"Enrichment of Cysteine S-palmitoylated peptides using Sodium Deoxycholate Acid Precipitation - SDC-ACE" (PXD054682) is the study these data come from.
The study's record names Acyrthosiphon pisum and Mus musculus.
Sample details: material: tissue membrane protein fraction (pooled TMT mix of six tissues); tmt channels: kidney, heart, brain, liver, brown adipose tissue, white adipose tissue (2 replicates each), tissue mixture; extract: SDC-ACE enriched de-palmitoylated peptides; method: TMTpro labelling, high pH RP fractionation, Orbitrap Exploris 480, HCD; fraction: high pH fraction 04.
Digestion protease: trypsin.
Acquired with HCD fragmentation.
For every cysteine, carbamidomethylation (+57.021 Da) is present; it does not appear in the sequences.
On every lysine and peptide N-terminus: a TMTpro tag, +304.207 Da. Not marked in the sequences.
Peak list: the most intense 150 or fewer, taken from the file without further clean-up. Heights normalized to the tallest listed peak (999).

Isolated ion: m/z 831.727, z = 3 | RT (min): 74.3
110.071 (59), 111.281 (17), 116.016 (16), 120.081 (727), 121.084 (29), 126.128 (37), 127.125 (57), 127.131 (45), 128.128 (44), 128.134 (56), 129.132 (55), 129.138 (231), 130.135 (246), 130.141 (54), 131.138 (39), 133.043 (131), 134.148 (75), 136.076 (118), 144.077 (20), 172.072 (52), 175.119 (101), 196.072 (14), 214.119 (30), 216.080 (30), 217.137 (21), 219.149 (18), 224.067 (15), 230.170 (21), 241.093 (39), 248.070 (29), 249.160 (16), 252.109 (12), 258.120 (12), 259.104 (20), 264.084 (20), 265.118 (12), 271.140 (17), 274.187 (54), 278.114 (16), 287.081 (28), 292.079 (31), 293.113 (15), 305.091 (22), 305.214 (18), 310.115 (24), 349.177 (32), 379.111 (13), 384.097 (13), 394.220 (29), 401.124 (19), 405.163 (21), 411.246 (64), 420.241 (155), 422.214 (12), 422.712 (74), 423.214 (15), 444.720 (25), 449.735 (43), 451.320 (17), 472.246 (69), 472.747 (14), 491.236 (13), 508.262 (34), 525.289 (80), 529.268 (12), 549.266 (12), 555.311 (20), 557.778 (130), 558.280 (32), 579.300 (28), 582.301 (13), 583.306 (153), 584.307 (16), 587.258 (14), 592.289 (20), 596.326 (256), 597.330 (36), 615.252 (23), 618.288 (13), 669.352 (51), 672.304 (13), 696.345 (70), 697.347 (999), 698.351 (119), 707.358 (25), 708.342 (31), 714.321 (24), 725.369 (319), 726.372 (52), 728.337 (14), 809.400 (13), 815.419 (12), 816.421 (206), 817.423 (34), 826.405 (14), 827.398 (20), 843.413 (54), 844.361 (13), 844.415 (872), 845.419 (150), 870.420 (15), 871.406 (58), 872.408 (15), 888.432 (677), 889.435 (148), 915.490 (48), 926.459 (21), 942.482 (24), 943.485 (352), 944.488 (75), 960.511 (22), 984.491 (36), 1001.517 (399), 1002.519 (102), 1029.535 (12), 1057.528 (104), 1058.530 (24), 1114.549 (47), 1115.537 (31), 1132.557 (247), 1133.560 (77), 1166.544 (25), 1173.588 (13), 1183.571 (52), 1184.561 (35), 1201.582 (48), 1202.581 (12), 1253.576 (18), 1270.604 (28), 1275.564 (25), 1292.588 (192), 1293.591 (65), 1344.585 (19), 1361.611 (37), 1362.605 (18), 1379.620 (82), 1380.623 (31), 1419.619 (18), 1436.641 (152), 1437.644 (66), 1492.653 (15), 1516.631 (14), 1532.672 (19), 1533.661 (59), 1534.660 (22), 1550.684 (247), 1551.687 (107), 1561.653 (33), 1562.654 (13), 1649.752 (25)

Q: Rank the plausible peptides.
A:
* DYNFVNGSCMLYEANHVR, probability 0.99

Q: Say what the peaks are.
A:
immonium H	110.071
immonium F	120.081
immonium F isotope	121.084
tag reporter	126.128
tag reporter	127.125
tag reporter	127.131
tag reporter	128.128
tag reporter	128.134
tag reporter	129.132
tag reporter	129.138
tag reporter	130.135
tag reporter	130.141
tag reporter	131.138
immonium C(cam)	133.043
tag reporter	134.148
immonium Y	136.076
internal-NG-CO	144.077
internal-NG	172.072
y1	175.119
internal-VN	214.119
internal-NGS-H2O	241.093
internal-SC	248.070
internal-NH	252.109
internal-NGS	259.104
internal-CM-CO	264.084
internal-YE-CO	265.118
internal-VNG	271.140
y2	274.187
internal-YN	278.114
internal-GSC-H2O	287.081
internal-CM	292.079
internal-YE	293.113
internal-GSC	305.091
cleaved tag	305.214
internal-SCM	379.111
y3-NH3	394.220
internal-CML	405.163
y3	411.246
b1	420.241
internal-ANHV	422.214
y7^2	444.720
y4-NH3	508.262
y4	525.289
a2	555.311
y9-H2O^2	557.778
y9-H2O^2 isotope	558.280
y5-NH3	579.300
b2	583.306
b2 isotope	584.307
y5	596.326
y5 isotope	597.330
a3	669.352
b3	697.347
b3 isotope	698.351
y6-H2O	707.358
y6-NH3	708.342
y6	725.369
y6 isotope	726.372
a4	816.421
a4 isotope	817.423
b4-H2O	826.405
b4	844.415
b4 isotope	845.419
y7-H2O	870.420
y7-NH3	871.406
y7-NH3 isotope	872.408
y7	888.432
y7 isotope	889.435
a5	915.490
b5-NH3	926.459
b5	943.485
b5 isotope	944.488
y8-NH3	984.491
y8	1001.517
y8 isotope	1002.519
a6	1029.535
b6	1057.528
b6 isotope	1058.530
b7	1114.549
y9-NH3	1115.537
y9	1132.557
y9 isotope	1133.560
a8	1173.588
b8-H2O	1183.571
b8	1201.582
b8 isotope	1202.581
y10-NH3	1275.564
y10	1292.588
y10 isotope	1293.591
b9-NH3	1344.585
b9	1361.611
b9 isotope	1362.605
y11	1379.620
y11 isotope	1380.623
y12-NH3	1419.619
y12	1436.641
y12 isotope	1437.644
b10	1492.653
y13-H2O	1532.672
y13-NH3	1533.661
y13-NH3 isotope	1534.660
y13	1550.684
y13 isotope	1551.687
y14	1649.752

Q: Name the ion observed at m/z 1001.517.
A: The peak at m/z 1001.517 belongs to y8, i.e. the last 8 residues (LYEANHVR), charge 1+.

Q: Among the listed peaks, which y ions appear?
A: y1, y2, y3, y4, y5, y6, y7, y8, y9, y10, y11, y12, y13 and y14.

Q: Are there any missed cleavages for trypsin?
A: None.